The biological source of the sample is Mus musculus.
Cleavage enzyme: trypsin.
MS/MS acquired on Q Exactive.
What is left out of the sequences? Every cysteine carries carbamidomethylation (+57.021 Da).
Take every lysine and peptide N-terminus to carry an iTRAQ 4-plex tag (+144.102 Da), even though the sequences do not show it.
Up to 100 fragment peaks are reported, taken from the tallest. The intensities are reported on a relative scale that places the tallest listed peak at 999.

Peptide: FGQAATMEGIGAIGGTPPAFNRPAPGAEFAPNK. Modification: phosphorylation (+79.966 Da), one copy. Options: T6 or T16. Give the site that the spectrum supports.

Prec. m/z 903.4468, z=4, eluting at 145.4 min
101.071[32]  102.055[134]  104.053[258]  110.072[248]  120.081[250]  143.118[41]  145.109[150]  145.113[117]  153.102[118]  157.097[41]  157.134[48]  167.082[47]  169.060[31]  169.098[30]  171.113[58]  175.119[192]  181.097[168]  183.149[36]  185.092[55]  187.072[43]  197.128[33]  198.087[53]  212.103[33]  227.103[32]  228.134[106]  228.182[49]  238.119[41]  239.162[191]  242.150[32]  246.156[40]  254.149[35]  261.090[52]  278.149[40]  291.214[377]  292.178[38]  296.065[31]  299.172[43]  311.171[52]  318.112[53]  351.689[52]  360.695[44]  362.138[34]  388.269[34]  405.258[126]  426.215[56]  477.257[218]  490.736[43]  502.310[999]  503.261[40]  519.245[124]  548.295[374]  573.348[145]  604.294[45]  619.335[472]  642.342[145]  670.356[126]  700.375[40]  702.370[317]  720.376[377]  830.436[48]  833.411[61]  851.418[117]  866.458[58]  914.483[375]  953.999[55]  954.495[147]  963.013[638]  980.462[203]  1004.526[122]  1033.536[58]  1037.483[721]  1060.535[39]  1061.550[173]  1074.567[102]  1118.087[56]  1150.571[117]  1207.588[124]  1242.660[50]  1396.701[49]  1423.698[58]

With the modification on T16 there is a fit to b6 at 720.376, b8 at 980.462 and b9 at 1037.483; with it on T6 there is not. The peptide is FGQAATMEGIGAIGGT[+79.9663]PPAFNRPAPGAEFAPNK, with the modification on T16.

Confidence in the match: almost certain, 99%
Labelled peaks: imm Q = 101.071 | imm E = 102.055 | imm M = 104.053 | imm F = 120.081 | int GI-CO = 143.118 | intact tag = 145.109 | int EG-H2O = 169.060 | int PA = 169.098 | int GI = 171.113 | int EG = 187.072 | int PN = 212.103 | int GIG = 228.134 | int IGA = 242.150 | int ME = 261.090 | y1 = 291.214 | b1 = 292.178 | int GGT[+79.9663] = 296.065 | int GIGA = 299.172 | int MEG = 318.112 | int TME = 362.138 | y2 = 405.258 | b3 = 477.257 | y3 = 502.310 | b4 = 548.295 | y4 = 573.348 | b5 = 619.335 | y17+++ = 642.342 | b6-H2O = 702.370 | b6 = 720.376 | y14++ = 830.436 | b7-H2O = 833.411 | b7 = 851.418 | y16++ = 914.483 | y17-H2O++ = 953.999 | y17-NH3++ = 954.495 | y17++ = 963.013 | b8 = 980.462 | y18-H3PO4++ = 1004.526 | b9 = 1037.483 | y20-H3PO4++ = 1061.550 | y9 = 1074.567 | y21-H3PO4++ = 1118.087 | b10 = 1150.571 | b11 = 1207.588 | y11 = 1242.660